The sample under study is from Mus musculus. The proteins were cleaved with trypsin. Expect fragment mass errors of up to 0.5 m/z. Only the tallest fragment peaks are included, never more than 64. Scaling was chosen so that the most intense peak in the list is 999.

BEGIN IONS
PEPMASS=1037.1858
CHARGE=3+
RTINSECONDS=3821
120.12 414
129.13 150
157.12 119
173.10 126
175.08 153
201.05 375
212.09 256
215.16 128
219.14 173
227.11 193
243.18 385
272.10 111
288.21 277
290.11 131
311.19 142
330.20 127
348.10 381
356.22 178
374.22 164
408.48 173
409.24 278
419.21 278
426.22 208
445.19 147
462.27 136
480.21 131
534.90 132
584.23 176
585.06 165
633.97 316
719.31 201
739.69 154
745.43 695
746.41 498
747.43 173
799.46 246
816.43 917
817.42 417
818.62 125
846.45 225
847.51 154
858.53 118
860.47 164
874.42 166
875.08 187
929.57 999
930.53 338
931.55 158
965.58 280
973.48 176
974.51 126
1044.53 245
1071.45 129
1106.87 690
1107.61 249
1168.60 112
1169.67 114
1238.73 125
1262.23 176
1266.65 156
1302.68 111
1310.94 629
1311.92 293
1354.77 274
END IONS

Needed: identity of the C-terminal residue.
Arginine, symbol R.

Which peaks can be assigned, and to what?
y1	175.08
y6	719.31
y7	816.43
y8	929.57
y9	1044.53
y12	1354.77
y15²⁺	858.53
y19²⁺	1071.45
y20²⁺	1106.87
y23²⁺	1262.23
y24²⁺	1310.94
y24³⁺	874.42
b2	201.05
b3	348.10
b4	419.21
y1-H2O	157.12
y7-NH3	799.46
b3-H2O	330.20
a2	173.10
a5	462.27
F immonium	120.12
y7 iso1	817.42
y8 iso1	930.53

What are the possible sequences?
AEFAAPPVDAPDRGYVVPNVDLPPLC[+57.0215]SSR (98%)

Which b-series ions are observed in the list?
b2, b3 and b4.

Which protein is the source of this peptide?
Exosome complex component RRP43 (Exosc8, Q9D753), residues 64 to 92.

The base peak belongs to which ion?
m/z 929.57 is due to y8, that is, the last 8 residues (LPPLCSSR), charge 1+.

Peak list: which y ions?
y1, y6, y7, y8, y9, y12, y15, y19, y20, y23 and y24.